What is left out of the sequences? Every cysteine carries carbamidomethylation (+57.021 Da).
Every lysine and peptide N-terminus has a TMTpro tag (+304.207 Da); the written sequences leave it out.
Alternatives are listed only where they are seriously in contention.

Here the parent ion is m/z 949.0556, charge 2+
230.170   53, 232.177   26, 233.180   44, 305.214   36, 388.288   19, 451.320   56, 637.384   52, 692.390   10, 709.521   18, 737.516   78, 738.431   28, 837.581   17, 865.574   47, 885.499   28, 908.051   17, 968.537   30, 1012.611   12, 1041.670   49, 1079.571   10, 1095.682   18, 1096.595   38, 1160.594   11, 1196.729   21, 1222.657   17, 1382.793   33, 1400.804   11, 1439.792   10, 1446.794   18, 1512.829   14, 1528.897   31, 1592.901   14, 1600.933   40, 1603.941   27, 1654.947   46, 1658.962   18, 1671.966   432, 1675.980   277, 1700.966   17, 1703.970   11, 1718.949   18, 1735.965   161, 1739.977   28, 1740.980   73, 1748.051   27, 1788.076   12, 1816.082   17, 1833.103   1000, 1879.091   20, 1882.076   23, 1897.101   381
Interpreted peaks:
- 305.214: intact tag
- 451.320: y1
- 637.384: y3
- 709.521: a1
- 737.516: b1
- 738.431: y4
- 837.581: a2
- 865.574: b2
- 885.499: y5
- 968.537: y6-CH4SO
- 1012.611: b3
- 1095.682: b4-CH4SO
- 1096.595: y7-CH4SO
- 1160.594: y7
- 1196.729: b5-CH4SO
- 1382.793: b7-CH4SO
- 1446.794: b7
- 1897.101: parent
Candidate sequences:
1. KQM[+15.9949]FTGEK	probable
PTMs: oxidation on M3
Formula: C66[13C]21H144N14[15N]6O23S
Theoretical neutral mass: 1896.0961 Da
Error: +0.3 ppm
Intensity explained: 26%
Cleavages seen: 6 of 7
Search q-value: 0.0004
Species: Python bivittatus

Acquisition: The sample originates from Python bivittatus. Conditions of this sample: material: heart ventricle tissue; mixed: pooled feeding timepoints (TMT multiplex). Proteolysis: trypsin. The measurements were made on Q Exactive HF-X. Fragments with a clear isotope pattern were recalculated as singly charged ions.